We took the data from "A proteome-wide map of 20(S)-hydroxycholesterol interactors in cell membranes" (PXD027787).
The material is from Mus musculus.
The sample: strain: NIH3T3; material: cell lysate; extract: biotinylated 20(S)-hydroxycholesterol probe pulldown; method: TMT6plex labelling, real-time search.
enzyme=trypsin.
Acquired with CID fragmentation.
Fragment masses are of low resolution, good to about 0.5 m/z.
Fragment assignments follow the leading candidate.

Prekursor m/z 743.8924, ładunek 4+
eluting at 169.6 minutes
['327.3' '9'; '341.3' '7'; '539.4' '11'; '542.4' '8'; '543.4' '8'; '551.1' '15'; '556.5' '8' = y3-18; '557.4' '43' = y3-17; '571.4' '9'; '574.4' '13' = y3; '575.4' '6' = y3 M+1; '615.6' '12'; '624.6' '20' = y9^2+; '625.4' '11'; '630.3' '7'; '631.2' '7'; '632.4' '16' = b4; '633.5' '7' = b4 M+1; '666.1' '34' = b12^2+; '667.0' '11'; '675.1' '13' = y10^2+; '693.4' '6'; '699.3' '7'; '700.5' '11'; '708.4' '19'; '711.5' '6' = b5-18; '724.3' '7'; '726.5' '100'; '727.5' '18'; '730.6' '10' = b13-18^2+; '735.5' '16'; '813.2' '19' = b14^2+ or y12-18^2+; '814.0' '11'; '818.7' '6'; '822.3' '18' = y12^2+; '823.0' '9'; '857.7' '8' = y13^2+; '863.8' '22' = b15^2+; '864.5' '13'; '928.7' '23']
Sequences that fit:
1. (tmt)-AM(ox)ALPSSGEGLAFFTFPNIDSPTK(tmt) (highly likely, 90%)
Mods: a TMT 6/10/11-plex tag on the N-terminus, oxidation on M2 and a TMT 6/10/11-plex tag on K24
Elemental formula: C130[13C]8H212N28[15N]2O40S
Theoretical neutral mass: 2971.5407 Da
Error: -0.1 ppm
Protein's organism: Mus musculus
Measured neutral mass: 2971.540 Da
Order taken from the database: A1-L4, P5-L11, F16-S21, P22-K24